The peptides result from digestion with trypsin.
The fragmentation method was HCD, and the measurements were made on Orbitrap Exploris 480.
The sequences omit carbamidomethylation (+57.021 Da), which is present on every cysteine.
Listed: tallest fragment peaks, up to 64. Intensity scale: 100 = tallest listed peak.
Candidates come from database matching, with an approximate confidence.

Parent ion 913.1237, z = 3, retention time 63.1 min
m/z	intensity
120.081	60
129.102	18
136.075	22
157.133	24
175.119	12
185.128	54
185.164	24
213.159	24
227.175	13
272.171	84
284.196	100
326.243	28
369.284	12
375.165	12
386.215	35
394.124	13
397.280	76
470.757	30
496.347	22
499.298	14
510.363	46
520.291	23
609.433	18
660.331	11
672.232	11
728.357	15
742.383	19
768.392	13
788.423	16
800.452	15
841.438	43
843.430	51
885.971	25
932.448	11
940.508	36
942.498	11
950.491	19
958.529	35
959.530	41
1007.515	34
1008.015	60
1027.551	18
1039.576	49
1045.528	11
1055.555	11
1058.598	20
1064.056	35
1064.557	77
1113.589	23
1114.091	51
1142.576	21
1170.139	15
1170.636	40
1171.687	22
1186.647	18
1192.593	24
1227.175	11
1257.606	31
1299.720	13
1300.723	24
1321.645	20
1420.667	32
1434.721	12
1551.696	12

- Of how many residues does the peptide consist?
  Residue count: 24.

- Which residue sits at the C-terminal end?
  Arginine [R].

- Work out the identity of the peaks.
  y1 +R at 175.119; y2 +P at 272.171; y3 +N at 386.215; y4 +L at 499.298; y6 +NE at 742.383; y7 +T at 843.430; y9 +IA at 1027.551; y10 +D at 1142.576; y11 +D at 1257.606; y12 +Y at 1420.667; y13 +M at 1551.696; b7 at 728.357; b8 +I at 841.438; b9 +V at 940.508; b9++ at 470.757; b10 +V at 1039.576; b10++ at 520.291; b11 +F at 1186.647; int. YDD at 394.124; immonium F at 120.081; immonium Y at 136.075

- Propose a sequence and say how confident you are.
  GGLKEENIVVFMYDDIATNELNPR
P(correct): 0.99
Alternatives: -